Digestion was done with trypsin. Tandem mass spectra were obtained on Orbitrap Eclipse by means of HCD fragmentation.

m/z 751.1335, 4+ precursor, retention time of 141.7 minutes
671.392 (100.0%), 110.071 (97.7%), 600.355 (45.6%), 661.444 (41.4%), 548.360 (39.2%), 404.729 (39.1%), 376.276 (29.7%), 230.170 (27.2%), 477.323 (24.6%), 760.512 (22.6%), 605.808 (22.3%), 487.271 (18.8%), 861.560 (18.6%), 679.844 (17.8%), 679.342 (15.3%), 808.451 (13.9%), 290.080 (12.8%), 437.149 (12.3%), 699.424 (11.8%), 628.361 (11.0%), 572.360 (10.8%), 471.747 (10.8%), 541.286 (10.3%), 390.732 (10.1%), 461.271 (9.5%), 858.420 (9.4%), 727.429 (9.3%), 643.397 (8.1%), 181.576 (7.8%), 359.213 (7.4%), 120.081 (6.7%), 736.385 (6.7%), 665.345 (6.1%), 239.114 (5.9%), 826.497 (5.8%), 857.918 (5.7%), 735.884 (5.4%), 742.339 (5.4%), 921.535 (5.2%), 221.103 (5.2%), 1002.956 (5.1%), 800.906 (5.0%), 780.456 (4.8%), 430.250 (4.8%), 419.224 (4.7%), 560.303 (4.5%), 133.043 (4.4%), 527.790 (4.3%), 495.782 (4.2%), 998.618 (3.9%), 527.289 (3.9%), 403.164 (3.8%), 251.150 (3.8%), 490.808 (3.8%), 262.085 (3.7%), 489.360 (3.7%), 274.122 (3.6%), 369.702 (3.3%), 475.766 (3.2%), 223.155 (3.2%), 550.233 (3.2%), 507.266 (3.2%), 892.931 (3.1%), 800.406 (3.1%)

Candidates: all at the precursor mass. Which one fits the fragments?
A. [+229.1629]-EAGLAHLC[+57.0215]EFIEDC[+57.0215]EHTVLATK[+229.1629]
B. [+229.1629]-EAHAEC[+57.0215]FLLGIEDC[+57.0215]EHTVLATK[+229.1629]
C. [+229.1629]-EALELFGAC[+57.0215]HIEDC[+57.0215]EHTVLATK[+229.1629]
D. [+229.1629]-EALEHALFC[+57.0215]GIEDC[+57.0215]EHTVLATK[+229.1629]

It's A: [+229.1629]-EAGLAHLC[+57.0215]EFIEDC[+57.0215]EHTVLATK[+229.1629]. b and y ions matched in the spectrum: 22 for A, 13 for B, 13 for C and 13 for D.

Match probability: 0.99
Assigned peaks: [(671.392, "b5+"), (110.071, "immonium H"), (600.355, "b4+"), (661.444, "y4+"), (548.360, "y3+"), (404.729, "b6++"), (376.276, "y1+"), (230.170, "cleaved tag"), (477.323, "y2+"), (760.512, "y5+"), (605.808, "b9++"), (487.271, "b3+"), (861.560, "y6+"), (679.844, "b10++ iso1"), (679.342, "b10++"), (808.451, "b6+"), (290.080, "internal C[+57.0215]E"), (437.149, "internal C[+57.0215]EF"), (572.360, "a4+"), (541.286, "b8++"), (461.271, "b7++"), (858.420, "b13++ iso1"), (643.397, "a5+"), (359.213, "b1+"), (120.081, "immonium F"), (736.385, "b11++ iso1"), (239.114, "internal HT"), (857.918, "b13++"), (735.884, "b11++"), (921.535, "b7+"), (221.103, "internal HT-H2O"), (800.906, "b12++ iso1"), (780.456, "a6+"), (430.250, "b2+"), (133.043, "immonium C(cam)"), (998.618, "y7+"), (403.164, "internal LC[+57.0215]E"), (251.150, "internal HL"), (490.808, "y7-H2O++"), (262.085, "internal C[+57.0215]E-CO"), (274.122, "internal LC[+57.0215]"), (223.155, "internal HL-CO"), (550.233, "internal LC[+57.0215]EF"), (800.406, "b12++")]